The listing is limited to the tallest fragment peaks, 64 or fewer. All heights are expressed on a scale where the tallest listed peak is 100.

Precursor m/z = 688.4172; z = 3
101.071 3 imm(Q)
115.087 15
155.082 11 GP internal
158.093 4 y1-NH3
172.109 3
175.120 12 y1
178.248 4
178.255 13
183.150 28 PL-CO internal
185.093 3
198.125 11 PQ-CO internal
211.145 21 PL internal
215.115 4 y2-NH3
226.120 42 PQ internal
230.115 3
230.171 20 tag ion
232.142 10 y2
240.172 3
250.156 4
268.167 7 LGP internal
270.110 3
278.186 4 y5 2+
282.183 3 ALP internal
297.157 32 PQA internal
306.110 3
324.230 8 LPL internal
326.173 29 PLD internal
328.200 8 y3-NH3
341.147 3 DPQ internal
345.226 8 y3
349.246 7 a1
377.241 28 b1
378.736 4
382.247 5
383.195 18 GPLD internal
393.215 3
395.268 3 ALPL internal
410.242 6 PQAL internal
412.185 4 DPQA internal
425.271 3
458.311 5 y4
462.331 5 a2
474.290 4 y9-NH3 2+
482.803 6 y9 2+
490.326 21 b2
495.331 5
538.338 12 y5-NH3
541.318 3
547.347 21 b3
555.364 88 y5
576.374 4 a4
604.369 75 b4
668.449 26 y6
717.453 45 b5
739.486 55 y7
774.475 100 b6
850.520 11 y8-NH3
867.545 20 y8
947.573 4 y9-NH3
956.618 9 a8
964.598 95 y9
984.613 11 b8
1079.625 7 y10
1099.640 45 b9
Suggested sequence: [TMT6plex]-FLGGLGPLDPQALPLLGR - 99%
Formula: C94[13C]4H160N23[15N]O24
Precursor error: +7.5 ppm
Matched intensity: 93%
Protein match: Flagellar Assembly Protein A N-terminal region domain-containing protein (Dhaf_4099, B8FTL6)
Protein's organism: Desulfitobacterium hafniense
Observed mass: 2062.230 Da

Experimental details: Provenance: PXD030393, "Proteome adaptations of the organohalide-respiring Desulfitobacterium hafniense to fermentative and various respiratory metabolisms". The analysed material came from Desulfitobacterium hafniense DCB-2. Sample conditions: strain: DCB-2; material: cells; extract: OFF-Gel peptide fraction; fraction: 07. Protein digestion was performed with trypsin. For these measurements the instrument was Orbitrap Fusion Lumos and fragmentation was done by HCD.